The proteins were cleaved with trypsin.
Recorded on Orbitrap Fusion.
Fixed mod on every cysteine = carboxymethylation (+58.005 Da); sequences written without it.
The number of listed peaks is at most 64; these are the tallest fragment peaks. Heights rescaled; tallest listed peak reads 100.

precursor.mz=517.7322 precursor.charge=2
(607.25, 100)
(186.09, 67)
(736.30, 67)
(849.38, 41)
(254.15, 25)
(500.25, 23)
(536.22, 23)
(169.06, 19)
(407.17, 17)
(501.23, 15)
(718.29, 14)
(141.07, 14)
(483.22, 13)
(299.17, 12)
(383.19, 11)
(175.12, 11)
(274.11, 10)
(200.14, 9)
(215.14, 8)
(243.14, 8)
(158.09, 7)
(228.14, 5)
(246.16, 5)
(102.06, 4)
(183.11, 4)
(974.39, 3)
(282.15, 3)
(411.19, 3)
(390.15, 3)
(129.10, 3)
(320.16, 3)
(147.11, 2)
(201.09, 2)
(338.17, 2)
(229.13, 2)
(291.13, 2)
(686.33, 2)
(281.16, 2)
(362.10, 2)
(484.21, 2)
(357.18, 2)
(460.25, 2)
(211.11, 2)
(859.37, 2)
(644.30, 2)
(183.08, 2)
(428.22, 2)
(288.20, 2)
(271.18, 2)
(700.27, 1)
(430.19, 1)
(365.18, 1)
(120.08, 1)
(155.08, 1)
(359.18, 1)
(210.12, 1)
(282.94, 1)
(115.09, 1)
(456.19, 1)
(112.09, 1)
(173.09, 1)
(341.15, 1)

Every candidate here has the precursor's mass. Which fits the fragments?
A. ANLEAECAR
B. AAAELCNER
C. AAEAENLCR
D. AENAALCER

Option A. The number of matched b and y ions is 10 for A, 1 for B, 1 for C and 2 for D.

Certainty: very strong
Fragment ions: [(102.06, "Imm-E"), (112.09, "Imm-R-NH3"), (158.09, "a2"), (169.06, "b2-NH3"), (173.09, "int(EA-CO)"), (175.12, "y1"), (183.08, "int(EA-H2O)"), (186.09, "b2"), (200.14, "int(NL-CO)"), (201.09, "int(EA)"), (215.14, "int(LE-CO)"), (228.14, "int(NL)"), (229.13, "y2-NH3"), (243.14, "int(LE)"), (246.16, "y2"), (271.18, "a3"), (281.16, "b3-H2O"), (282.15, "b3-NH3"), (299.17, "b3"), (357.18, "int(NLE)"), (362.10, "int(AEC)"), (390.15, "y3-NH3"), (407.17, "y3"), (411.19, "b4-NH3"), (428.22, "b4"), (536.22, "y4"), (607.25, "y5"), (718.29, "y6-H2O"), (736.30, "y6"), (849.38, "y7")]